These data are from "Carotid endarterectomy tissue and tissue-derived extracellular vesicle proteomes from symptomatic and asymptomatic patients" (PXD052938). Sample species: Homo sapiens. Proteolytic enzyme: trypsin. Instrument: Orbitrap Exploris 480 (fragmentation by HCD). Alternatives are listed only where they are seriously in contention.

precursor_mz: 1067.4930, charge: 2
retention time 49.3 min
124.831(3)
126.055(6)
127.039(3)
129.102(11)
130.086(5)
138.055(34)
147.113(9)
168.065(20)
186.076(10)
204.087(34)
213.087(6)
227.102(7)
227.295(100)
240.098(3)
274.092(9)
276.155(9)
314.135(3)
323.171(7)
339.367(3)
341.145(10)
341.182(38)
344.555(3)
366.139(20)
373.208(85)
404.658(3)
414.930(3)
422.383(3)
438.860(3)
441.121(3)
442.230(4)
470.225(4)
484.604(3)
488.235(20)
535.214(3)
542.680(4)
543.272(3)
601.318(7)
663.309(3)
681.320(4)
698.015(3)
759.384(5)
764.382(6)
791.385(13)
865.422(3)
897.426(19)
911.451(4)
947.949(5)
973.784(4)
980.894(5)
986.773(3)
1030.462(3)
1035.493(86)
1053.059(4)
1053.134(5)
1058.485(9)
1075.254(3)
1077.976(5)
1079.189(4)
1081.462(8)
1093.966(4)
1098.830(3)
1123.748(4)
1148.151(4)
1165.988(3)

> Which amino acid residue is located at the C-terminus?
K, that is, lysine.

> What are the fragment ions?
147.113 is y1, 276.155 is y2, 373.208 is y3, 488.235 is y4, 601.318 is y5, 764.382 is y6, 911.451 is y7, 1058.485 is y8, 791.385 is y13²⁺, 897.426 is y15²⁺, 947.949 is y16²⁺, 240.098 is b2, 341.145 is b3, 681.320 is b6, 129.102 is y1-H2O, 130.086 is y1-NH3, 470.225 is y4-H2O, 759.384 is y13-CH4SO²⁺, 865.422 is y15-CH4SO²⁺, 535.214 is b5-H2O, 663.309 is b6-H2O, 1035.493 is parent-CH4SO²⁺, 314.135 is int TPD, 341.182 is int PDK, 442.230 is int TPDK

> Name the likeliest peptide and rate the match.
1. [Gln->pyro-Glu]-QQTPDKPSPNM[Oxidation]FYIDPEK (99%)

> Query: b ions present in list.
b2, b3 and b6.

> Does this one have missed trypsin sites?
No missed cleavages.

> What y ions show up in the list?
y1, y2, y3, y4, y5, y6, y7, y8, y13, y15 and y16.